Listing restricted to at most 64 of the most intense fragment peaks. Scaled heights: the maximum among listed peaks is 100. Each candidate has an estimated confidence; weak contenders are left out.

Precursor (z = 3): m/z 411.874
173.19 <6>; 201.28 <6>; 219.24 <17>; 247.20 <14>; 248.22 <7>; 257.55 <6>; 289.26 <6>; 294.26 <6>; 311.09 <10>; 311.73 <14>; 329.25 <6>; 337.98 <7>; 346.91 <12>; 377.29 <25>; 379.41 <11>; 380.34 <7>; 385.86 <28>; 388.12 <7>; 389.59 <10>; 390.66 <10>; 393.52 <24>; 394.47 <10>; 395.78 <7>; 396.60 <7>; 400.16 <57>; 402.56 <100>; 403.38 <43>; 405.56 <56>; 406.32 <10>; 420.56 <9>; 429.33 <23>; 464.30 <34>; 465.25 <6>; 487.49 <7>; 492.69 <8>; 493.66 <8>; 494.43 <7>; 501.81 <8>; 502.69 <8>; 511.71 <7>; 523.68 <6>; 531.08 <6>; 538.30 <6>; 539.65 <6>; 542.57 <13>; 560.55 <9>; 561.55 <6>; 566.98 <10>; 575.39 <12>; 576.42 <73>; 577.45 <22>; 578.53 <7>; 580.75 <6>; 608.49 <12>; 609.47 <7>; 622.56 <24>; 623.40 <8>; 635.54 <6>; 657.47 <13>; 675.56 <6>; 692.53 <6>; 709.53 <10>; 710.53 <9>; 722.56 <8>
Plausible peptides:
1) KDQGIDLSSDR (very likely)
Molecular formula: C49H84N16O21; Cleavages seen: 4 of 10; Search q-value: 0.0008; Measured neutral mass: 1232.600 Da
Annotated peaks: 464.30 [y4], 385.86 [b7^2], 377.29 [y3], 429.33 [b4 or b8^2], 657.47 [b6], 346.91 [y6^2], 420.56 [b8-H2O^2], 329.25 [b6^2], 289.26 [y5^2], 465.25 [y4+i], 692.53 [y6]

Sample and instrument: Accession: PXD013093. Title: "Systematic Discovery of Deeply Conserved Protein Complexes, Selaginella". The specimen is from Selaginella moellendorffii. Recorded for this sample: run type: fraction series; material: green tissue; extract: native protein extract, size exclusion chromatography; fraction: SEC fraction 04. Protease: trypsin. Recorded on Orbitrap Fusion Lumos. Expect fragment mass errors of up to 0.5 m/z.